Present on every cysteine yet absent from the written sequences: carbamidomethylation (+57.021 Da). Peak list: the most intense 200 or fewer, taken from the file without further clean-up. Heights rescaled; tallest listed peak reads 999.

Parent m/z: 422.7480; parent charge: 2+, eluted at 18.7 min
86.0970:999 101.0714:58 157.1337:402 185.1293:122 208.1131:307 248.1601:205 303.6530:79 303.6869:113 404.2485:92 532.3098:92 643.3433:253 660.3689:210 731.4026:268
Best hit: LAQQGVTK, 99%
Elemental formula: C36H65N11O12
Precursor error: +0.0 ppm
Share of listed intensity explained: 84%
Cleavages seen: 5 of 7
Order taken from the database: G5-V6, T7-K8
Fragment ions: y2 (248.1601) | y4 (404.2485) | y5 (532.3098) | y6 (660.3689) | y7 (731.4026) | b2 (185.1293) | y6-17 (643.3433) | a2 (157.1337) | immonium L/I (86.0970) | immonium Q (101.0714)

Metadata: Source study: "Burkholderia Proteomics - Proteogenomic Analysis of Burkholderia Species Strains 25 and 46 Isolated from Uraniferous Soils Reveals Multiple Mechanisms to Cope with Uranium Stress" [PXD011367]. The material is from Burkholderia sp. H5.7(2011). Experimental condition: strain: SRS-46; genome: SAMN08567954; material: cells; treatment: untreated (no uranium); dose: 0 µM uranium; time: 1 day; medium: 4 M medium with 0.04% yeast extract. Peptides were produced with trypsin as the protease. These spectra were measured on Q Exactive.